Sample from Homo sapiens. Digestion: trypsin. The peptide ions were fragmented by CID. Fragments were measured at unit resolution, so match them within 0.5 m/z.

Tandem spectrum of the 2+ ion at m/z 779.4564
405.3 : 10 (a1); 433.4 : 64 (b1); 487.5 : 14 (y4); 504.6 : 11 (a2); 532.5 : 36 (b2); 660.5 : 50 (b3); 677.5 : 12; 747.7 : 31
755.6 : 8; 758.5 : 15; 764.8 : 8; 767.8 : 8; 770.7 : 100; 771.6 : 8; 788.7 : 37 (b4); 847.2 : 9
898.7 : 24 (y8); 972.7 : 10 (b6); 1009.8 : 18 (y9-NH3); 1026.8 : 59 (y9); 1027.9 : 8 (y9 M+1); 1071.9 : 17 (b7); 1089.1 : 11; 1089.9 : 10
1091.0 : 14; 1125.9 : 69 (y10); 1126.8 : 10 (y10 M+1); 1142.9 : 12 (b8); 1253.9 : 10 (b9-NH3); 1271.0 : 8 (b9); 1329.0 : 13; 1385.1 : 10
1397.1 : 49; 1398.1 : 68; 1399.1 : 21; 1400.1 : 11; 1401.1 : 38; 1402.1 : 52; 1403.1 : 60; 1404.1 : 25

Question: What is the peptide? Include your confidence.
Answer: (tmtpro)-QVQQPSVAQLR (near certain, 99%)

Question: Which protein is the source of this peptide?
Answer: Pre-mRNA-splicing regulator WTAP (WTAP, Q15007), residues 99 to 109.

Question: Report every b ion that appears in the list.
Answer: b1, b2, b3, b4, b6, b7, b8 and b9.

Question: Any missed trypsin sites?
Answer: Zero missed sites.

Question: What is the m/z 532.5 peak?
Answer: That peak, m/z 532.5, is b2: the first 2 residues (QV), charge 1+.